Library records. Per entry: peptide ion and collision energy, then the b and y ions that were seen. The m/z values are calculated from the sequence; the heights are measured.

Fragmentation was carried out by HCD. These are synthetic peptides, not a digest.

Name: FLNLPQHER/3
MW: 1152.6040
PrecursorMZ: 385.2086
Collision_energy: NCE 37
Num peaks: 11
175.119 35 y1
261.160 6 b2
304.162 14 y2
333.670 23 y5^2
375.203 3 b3
390.212 1 y6^2
441.220 39 y3
569.279 29 y4
666.332 100 y5
779.416 5 y6
893.459 4 y7

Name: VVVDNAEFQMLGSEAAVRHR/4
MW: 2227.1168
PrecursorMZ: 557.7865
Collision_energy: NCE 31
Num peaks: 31
175.119 9 y1
199.144 13 b2
298.213 2 b3
312.178 2 y2
319.696 1 y5^2
355.214 4 y6^2
365.872 2 y10^3
409.552 1 y11^3
413.239 1 b4
419.736 2 y7^2
452.238 1 y12^3
463.252 7 y8^2
468.279 1 y3
491.762 100 y9^2
501.261 2 y13^3
527.282 4 b5
548.305 71 y10^2
598.320 6 b6
613.825 77 y11^2
638.385 1 y5
677.854 24 y12^2
727.362 10 b7
751.388 20 y13^2
815.910 6 y14^2
851.428 3 y15^2
874.430 2 b8
908.450 3 y16^2
965.963 3 y17^2
982.518 1 y9
1002.489 4 b9
1133.530 1 b10

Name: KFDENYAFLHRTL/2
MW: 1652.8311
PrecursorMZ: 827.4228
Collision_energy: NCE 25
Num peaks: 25
276.171 15 b2
389.251 56 y3
391.198 37 b3
520.240 20 b4
526.310 68 y4
567.806 3 y9^2
632.328 6 y10^2
634.283 8 b5
639.394 46 y5
689.841 37 y11^2
711.352 65 b11^2
761.875 36 b12^2
763.375 100 y12^2
786.462 54 y6
797.346 19 b6
857.499 65 y7
868.384 20 b7
1015.452 19 b8
1020.562 29 y8
1128.536 21 b9
1134.605 30 y9
1263.648 23 y10
1265.595 15 b10
1378.675 19 y11
1525.743 6 y12

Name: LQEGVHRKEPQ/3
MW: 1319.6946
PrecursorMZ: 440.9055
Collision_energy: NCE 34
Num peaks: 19
147.076 21 y1
242.150 12 b2
244.129 100 y2
371.193 1 b3
373.172 1 y3
397.717 15 y6^2
410.725 1 b7^2
447.251 4 y7^2
475.762 25 y8^2
501.267 4 y4
539.294 1 b9^2
540.283 39 y9^2
604.313 13 y10^2
657.368 10 y5
794.427 16 y6
820.442 1 b7
893.495 1 y7
950.517 8 y8
1079.559 1 y9

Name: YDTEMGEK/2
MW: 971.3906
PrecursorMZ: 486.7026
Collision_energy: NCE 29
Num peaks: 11
147.113 8 y1
276.155 4 y2
279.098 37 b2
333.177 24 y3
347.657 1 y6^2
380.145 2 b3
464.217 35 y4
509.188 1 b4
593.260 17 y5
694.308 100 y6
809.335 92 y7

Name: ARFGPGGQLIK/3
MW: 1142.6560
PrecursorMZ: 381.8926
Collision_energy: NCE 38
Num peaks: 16
147.113 32 y1
216.621 1 b4^2
228.146 36 b2
260.197 20 y2
293.658 1 b6^2
322.169 1 b7^2
356.721 1 y7^2
373.281 9 y3
375.214 13 b3
432.235 100 b4
501.340 1 y4
586.310 7 b6
615.382 14 y6
643.331 6 b7
712.435 1 y7
771.390 4 b8

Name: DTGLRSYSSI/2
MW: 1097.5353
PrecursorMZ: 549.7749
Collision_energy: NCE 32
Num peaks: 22
132.102 90 y1
217.082 38 b2
219.134 100 y2
274.103 6 b3
306.166 9 y3
315.664 1 b6^2
387.187 2 b4
397.196 2 b7^2
440.712 3 b8^2
441.738 1 y8^2
469.229 1 y4
484.228 1 b9^2
543.289 13 b5
556.261 1 y5
630.321 12 b6
712.362 20 y6
793.384 32 b7
825.446 9 y7
880.416 51 b8
882.468 69 y8
967.448 51 b9
983.516 1 y9

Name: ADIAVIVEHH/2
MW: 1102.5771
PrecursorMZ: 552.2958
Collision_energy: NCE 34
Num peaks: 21
156.077 45 y1
187.071 19 b2
293.136 42 y2
300.155 100 b3
317.669 5 y5^2
367.203 5 y6^2
371.193 51 b4
402.722 4 y7^2
422.178 19 y3
459.264 3 y8^2
470.261 12 b5
516.777 1 y9^2
521.247 28 y4
583.345 1 b6
634.331 41 y5
682.413 1 b7
733.399 27 y6
804.436 26 y7
917.520 2 y8
948.515 1 b9
1032.547 1 y9

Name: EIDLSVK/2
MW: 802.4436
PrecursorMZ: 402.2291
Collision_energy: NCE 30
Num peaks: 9
147.113 48 y1
223.652 1 y4^2
243.134 1 b2
246.181 24 y2
333.213 68 y3
337.708 1 y6^2
446.297 28 y4
561.324 100 y5
674.408 4 y6